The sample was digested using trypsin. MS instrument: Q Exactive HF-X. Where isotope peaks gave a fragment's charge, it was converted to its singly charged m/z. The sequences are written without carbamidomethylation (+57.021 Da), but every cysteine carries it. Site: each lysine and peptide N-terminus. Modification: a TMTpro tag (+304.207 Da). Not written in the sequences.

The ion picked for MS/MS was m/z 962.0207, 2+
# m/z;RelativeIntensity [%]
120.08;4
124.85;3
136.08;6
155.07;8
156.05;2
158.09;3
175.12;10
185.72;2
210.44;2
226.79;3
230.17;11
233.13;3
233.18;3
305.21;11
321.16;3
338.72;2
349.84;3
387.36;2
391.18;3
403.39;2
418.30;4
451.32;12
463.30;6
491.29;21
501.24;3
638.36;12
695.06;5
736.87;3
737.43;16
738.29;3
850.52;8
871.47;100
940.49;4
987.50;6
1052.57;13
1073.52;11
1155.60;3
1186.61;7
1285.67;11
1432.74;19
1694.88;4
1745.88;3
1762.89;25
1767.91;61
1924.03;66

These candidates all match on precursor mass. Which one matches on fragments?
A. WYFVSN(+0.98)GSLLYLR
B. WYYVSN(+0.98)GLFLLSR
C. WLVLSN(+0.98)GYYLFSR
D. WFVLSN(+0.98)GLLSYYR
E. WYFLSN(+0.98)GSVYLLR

Final answer: D, WFVLSN(+0.98)GLLSYYR. Count of matched b and y ions: 3 for A, 3 for B, 3 for C, 12 for D and 3 for E.

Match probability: 99%
Ions assigned: y1 +R 175.12, y3 +YY 501.24, y7 871.47, y9 +SN(+0.98) 1073.52, y10 +L 1186.61, y11 +V 1285.67, y12 +F 1432.74, b1 +W 491.29, b2 +F 638.36, b3 +V 737.43, b4 +L 850.52, b6 +SN(+0.98) 1052.57, y1-NH3 158.09, y2-NH3 321.16, a1 463.30, imm. F 120.08, imm. Y 136.08, cleaved tag 305.21